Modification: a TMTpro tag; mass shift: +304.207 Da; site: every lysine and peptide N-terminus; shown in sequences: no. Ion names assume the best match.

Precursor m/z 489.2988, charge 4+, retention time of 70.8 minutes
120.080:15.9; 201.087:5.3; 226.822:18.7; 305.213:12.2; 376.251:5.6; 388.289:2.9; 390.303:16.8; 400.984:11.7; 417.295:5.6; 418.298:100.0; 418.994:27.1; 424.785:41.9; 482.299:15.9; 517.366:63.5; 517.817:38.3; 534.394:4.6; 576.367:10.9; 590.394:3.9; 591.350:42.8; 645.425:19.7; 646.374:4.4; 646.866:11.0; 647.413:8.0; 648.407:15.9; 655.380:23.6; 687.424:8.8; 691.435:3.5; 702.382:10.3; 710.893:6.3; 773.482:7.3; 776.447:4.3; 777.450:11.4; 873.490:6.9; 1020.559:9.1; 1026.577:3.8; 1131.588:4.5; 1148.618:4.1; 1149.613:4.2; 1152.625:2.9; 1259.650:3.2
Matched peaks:
418.30: b_1
517.37: b_2
591.35: y_8^2
424.79: y_5^2
517.82: y_7^2
655.38: y_9^2
645.43: b_3
390.30: a_1
120.08: Imm-F
482.30: y_6^2
305.21: tag ion
646.87: y_9-NH3^2
773.48: b_4
710.89: y_10-NH3^2
646.37: y_9-H2O^2
590.39: y_2-NH3
Peptide candidates:
1. LVQQFADAGIRK, 99%
Modified residues: only the fixed ones
Calculated monoisotopic mass: 1953.1657 Da
Precursor error: +0.2 ppm
Cleavages seen: 7 of 11
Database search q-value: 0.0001
Observed mass: 1953.166 Da

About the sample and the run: Peptides were produced with trypsin as the protease. The mass spectrometer used for acquisition was Orbitrap Fusion Lumos.